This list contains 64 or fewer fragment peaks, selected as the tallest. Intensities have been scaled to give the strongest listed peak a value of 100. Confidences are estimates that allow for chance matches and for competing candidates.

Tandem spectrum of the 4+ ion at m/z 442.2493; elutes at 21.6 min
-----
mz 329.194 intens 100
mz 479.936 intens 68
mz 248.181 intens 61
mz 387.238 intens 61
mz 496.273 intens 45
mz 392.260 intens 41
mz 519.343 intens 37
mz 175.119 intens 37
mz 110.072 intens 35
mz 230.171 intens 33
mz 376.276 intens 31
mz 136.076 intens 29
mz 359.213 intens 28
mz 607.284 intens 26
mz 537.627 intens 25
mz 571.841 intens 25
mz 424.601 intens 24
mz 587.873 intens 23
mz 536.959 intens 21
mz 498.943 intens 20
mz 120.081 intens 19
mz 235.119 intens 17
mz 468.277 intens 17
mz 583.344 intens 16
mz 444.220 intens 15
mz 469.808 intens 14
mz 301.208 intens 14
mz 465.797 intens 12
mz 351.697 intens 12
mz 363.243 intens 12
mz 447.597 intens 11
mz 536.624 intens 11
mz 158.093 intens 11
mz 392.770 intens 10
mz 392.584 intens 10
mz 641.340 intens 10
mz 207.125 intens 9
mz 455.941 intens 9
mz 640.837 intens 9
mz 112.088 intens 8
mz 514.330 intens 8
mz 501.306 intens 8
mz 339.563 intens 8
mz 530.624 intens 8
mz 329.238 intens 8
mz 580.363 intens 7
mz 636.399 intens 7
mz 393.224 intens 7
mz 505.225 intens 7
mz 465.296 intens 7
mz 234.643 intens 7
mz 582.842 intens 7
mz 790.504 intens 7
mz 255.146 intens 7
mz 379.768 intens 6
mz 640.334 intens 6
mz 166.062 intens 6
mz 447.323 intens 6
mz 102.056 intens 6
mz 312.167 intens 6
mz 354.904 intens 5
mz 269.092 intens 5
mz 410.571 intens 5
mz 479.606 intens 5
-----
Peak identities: 175.119 -> y1 +R | 329.194 -> y3 +GP | 444.220 -> y4 +N(deam) | 607.284 -> y5 +Y | 387.238 -> b6³⁺ | 479.936 -> b8³⁺ +YN(deam) | 498.943 -> b9³⁺ +G | 158.093 -> y1-NH3 | 255.146 -> y2-NH3 | 312.167 -> y3-NH3 | 514.330 -> b5-NH3²⁺ | 571.841 -> b6-NH3²⁺ | 112.088 -> Imm-R-NH3 | 120.081 -> Imm-F | 136.076 -> Imm-Y | 230.171 -> tag ion
Candidate: (tmt)-K(tmt)GRPFDYN(deam)GPR
Conf.: very likely
Share of listed intensity explained: 40% | From protein: Protein disulfide-isomerase A4 (Pdia4, P38659) | Residues: 258-268 | Neutral mass: 1764.968 Da

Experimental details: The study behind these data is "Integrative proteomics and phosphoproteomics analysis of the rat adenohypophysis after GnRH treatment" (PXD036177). The sample under study is from Rattus norvegicus. Recorded for this sample: material: adenohypophysis; multiplexed conditions: negative control and GnRH (gonadorelin) treated. Proteins were digested with trypsin. Fragmentation by HCD; spectra measured on Q Exactive HF.